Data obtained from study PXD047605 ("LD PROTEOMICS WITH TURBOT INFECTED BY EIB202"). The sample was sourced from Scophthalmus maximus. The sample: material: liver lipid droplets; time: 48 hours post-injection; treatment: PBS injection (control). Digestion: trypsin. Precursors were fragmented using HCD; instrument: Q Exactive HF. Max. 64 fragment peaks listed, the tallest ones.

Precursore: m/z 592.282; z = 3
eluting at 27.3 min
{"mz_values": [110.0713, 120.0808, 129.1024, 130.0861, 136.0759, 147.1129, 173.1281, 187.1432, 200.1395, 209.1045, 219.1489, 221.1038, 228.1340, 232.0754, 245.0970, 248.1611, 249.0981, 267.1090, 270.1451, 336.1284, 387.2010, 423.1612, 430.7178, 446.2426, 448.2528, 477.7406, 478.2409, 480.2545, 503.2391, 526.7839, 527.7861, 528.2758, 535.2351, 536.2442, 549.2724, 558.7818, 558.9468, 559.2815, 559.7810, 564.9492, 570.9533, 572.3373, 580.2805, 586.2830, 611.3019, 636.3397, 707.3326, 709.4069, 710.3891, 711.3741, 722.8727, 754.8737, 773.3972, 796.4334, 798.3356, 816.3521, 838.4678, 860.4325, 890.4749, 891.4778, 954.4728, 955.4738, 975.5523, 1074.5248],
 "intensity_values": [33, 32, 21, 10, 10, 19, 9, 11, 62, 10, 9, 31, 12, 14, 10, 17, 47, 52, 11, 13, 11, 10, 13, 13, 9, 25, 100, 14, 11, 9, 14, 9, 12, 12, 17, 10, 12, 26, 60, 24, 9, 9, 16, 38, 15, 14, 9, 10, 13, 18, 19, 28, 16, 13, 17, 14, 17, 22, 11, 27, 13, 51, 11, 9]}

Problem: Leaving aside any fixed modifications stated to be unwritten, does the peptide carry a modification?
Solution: Yes, it is modified: oxidation on M11.

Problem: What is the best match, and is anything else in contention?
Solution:
1. EHSSIFDVSHM[Oxidation]LQTK | 90%

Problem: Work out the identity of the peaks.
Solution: imm H (110.0713) | imm F (120.0808) | y(1)-H2O (129.1024) | y(1)-NH3 (130.0861) | y(1) (147.1129) | y(2) (248.1611) | b(2)-H2O (249.0981) | b(2) (267.1090) | b(3)-H2O (336.1284) | y(6)++ (387.2010) | b(4)-H2O (423.1612) | y(7)++ (430.7178) | y(8)-CH4SO++ (448.2528) | y(8)++ (480.2545) | b(5)-H2O (536.2442) | y(14)+++ (549.2724) | parent-CH4SO+++ (570.9533) | y(5)-CH4SO (572.3373) | parent-H2O+++ (586.2830) | y(10)++ (611.3019) | y(5) (636.3397) | y(13)-CH4SO++ (722.8727) | y(13)++ (754.8737) | y(6) (773.3972) | y(7)-CH4SO (796.4334) | b(7)-H2O (798.3356) | b(7) (816.3521) | y(7) (860.4325) | y(9) (1074.5248)